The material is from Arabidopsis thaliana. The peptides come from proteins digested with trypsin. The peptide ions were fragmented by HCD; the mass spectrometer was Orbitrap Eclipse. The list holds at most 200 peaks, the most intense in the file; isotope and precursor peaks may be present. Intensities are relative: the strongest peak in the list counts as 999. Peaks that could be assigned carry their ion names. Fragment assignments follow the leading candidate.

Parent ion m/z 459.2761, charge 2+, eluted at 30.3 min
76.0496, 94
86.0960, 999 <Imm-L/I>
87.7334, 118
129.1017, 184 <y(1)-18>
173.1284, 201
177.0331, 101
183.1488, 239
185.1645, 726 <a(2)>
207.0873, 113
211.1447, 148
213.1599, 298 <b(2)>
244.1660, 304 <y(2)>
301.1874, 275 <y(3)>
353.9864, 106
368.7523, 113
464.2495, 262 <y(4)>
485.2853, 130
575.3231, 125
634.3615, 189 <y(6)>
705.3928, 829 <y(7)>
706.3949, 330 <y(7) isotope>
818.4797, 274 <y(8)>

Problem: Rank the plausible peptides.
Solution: VLAAVYGPK
Estimated confidence: high
Not ruled out: none close

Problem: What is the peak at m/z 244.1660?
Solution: m/z 244.1660 is identified as y(2), representing the last 2 residues (PK), charge 1+.

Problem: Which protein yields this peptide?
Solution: Exosome complex exonuclease RRP46 homolog (RRP46, Q9LX74), residues 40 to 48 (other genes whose proteins hold it: 3).

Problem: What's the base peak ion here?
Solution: The peak at m/z 86.0960 is Imm-L/I: the immonium ion of leucine or isoleucine.

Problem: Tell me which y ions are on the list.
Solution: y2, y3, y4, y6, y7 and y8.